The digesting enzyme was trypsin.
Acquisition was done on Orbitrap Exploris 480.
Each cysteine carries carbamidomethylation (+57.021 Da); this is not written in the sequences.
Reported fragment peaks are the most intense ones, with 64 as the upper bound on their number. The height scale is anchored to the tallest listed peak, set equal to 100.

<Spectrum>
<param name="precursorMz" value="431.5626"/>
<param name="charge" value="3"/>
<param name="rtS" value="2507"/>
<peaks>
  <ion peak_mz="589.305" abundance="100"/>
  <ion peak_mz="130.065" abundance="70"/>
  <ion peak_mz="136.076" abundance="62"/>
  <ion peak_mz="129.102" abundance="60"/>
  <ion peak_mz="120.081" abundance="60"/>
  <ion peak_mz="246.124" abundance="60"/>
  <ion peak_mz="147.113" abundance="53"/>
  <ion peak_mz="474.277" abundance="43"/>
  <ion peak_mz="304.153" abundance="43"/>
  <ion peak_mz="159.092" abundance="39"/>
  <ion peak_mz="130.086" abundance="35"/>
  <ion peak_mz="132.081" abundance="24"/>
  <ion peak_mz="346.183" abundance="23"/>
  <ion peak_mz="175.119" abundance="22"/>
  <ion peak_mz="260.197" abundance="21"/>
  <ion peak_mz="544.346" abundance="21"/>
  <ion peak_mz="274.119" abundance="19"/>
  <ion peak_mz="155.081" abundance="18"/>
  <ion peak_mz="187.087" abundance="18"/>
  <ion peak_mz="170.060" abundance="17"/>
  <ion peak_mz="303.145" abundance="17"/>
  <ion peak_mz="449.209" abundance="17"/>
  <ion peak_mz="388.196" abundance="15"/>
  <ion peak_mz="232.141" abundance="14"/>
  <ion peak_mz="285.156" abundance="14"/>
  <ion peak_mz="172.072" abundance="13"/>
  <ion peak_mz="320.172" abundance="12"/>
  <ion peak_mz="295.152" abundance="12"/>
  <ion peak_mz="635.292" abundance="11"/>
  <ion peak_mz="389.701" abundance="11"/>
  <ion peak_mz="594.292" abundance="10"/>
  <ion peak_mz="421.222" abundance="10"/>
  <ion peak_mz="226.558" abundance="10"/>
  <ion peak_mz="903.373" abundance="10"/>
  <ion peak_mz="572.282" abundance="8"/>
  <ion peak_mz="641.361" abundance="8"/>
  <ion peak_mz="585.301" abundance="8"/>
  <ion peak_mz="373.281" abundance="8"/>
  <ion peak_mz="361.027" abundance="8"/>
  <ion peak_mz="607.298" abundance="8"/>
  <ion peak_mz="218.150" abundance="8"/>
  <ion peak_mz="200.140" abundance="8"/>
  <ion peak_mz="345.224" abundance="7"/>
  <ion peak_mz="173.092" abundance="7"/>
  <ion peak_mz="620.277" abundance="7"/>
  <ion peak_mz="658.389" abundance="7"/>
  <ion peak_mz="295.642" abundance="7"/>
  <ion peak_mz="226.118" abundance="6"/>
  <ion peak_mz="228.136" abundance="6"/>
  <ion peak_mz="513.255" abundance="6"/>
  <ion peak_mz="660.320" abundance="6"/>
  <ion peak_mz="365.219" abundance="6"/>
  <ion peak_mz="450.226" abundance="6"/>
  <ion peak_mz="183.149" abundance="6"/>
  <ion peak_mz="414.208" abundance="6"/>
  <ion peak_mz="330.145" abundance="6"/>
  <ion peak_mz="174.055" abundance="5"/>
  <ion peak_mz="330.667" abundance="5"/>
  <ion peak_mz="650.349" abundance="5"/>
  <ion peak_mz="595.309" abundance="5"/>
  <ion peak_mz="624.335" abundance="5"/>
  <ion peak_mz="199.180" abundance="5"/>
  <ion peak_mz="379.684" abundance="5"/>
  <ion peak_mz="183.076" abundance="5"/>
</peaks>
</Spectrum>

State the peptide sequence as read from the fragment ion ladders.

The precursor ion at m/z 431.5626 carries charge 3+, so its neutral mass is 1291.666 Da.

y series, reading in from the C-terminus, initial value water plus a proton (19.018):
y1 147.113: +128.095 = K
y2 260.197: +113.084 = L/I
y3 373.281: +113.084 = L/I
y5 544.346: +171.065 = a gap (could be G + N, in either order)
y6 658.389: +114.043 = N
Last y ion to MH+: 634.28 = an unassigned stretch

From a start of one proton (1.007), the b ions read from the N-terminal end:
b2 320.172: +319.165 = a gap (could be R + Y, in either order)
b3 449.209: +129.037 = E
b4 635.292: +186.083 = W

What the steps support is {319.165}EWN{171.065}LLK; they leave the rest open. L is written for L/I.

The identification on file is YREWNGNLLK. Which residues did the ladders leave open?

The gap of 319.165 is YR, calculated 319.164.
The gap of 171.065 is GN, calculated 171.064.
Total: 1291.667 Da calculated, 1291.666 Da from the precursor.

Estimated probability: 99%
Annotated peaks:
129.102	y1-H2O
130.086	y1-NH3
136.076	immonium Y
147.113	y1
159.092	immonium W
260.197	y2
285.156	internal GNL
303.145	b2-NH3
320.172	b2
373.281	y3
421.222	a3
449.209	b3
544.346	y5
607.298	a4
635.292	b4
641.361	y6-NH3
658.389	y6
903.373	b7-NH3